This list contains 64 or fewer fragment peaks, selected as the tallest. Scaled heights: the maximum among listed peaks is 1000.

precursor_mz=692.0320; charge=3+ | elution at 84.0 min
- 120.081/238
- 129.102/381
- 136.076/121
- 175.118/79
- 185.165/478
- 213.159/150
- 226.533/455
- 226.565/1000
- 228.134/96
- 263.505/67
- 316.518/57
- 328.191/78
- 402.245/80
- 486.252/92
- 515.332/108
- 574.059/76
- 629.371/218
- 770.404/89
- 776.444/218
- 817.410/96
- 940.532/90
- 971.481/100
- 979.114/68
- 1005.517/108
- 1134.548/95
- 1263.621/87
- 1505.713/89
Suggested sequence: LVDIKEIEENDFNLNIR [99%]
Mods: none
Precursor mass error: -0.0 ppm
Share of listed intensity explained: 50%
Protein: site-specific DNA-methyltransferase (adenine-specific) (CBS1_10245, A0ABX5QU38)
Position in protein: 445-461
Fragment annotation:
y1 175.118
y3 402.245
y4 515.332
y5 629.371
y6 776.444
y8 1005.517
y9 1134.548
y10 1263.621
y12 1505.713
y13++ 817.410
b2 213.159
b3 328.191
b8 940.532
a2 185.165
int(NL) 228.134
int(DIKE) 486.252
immonium F 120.081

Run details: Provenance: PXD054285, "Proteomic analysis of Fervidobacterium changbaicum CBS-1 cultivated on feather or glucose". The sample was taken from Fervidobacterium changbaicum. Sample details: strain: CBS-1; genome: CP026721. Enzymatic digestion was performed using trypsin. Data acquired on Orbitrap Exploris 480.